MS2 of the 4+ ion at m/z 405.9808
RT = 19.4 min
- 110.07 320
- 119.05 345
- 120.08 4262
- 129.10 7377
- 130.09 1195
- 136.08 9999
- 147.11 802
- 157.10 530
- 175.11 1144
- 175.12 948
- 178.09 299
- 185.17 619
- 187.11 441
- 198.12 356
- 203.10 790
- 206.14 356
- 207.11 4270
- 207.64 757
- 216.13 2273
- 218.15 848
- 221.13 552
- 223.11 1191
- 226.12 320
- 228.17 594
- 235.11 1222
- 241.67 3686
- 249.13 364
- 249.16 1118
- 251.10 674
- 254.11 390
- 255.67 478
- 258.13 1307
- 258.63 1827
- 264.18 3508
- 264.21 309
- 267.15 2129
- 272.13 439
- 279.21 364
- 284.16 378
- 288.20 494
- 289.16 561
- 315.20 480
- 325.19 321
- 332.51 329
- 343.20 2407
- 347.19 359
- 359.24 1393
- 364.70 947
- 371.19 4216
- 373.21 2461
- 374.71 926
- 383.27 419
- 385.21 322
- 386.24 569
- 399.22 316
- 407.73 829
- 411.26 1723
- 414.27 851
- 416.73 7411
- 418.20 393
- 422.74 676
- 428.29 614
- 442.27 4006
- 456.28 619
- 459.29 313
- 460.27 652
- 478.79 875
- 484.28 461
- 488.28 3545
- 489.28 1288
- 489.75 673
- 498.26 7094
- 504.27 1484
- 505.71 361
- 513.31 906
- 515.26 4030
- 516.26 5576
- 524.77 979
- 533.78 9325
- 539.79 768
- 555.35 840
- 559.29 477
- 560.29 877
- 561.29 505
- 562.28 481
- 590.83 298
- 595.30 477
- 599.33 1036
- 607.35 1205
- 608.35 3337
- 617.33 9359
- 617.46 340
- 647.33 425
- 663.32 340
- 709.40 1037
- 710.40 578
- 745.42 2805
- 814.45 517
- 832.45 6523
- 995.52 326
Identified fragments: 175.12 is y1 +R; 288.20 is y2 +L; 359.24 is y3 +A; 488.28 is y4 +E; 617.33 is y5 +E; 745.42 is y6 +K; 373.21 is y6 2+; 832.45 is y7 +S; 416.73 is y7 2+; 995.52 is y8 +Y; 498.26 is y8 2+; 332.51 is y8 3+; 533.78 is y9 2+ +A; 228.17 is b2 +VK; 343.20 is b3 +D; 442.27 is b4 +V; 555.35 is b5 +I; 364.70 is y6-NH3 2+; 814.45 is y7-H2O; 407.73 is y7-H2O 2+; 489.75 is y8-NH3 2+; 524.77 is y9-H2O 2+; 325.19 is b3-H2O; 315.20 is a3; 414.27 is a4; 198.12 is SK-H2O internal; 207.11 is AY-CO internal; 216.13 is SK internal; 223.11 is YS-CO internal; 235.11 is AY internal; 251.10 is YS internal; 399.22 is DVIA internal; 456.28 is KDVI internal; 136.08 is immonium Y
Peptide call: VKDVIAYSKEEALR
Conf.: very strong, 99%
Other contenders: n/a
Modified residues: none
Precursor mass error: +3.6 ppm
Share of listed intensity explained: 53%
Cleavages seen: 12 of 13
Protein's organism: Cellulophaga lytica

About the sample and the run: Species in the dataset: Cellulophaga lytica and Pseudosulfitobacter pseudonitzschiae. Experimental condition: material: cells from agar colonies; medium: RMAR agar (1.2% agar). Proteins were digested with trypsin. Note that the data were acquired on Orbitrap Exploris 480 with HCD fragmentation.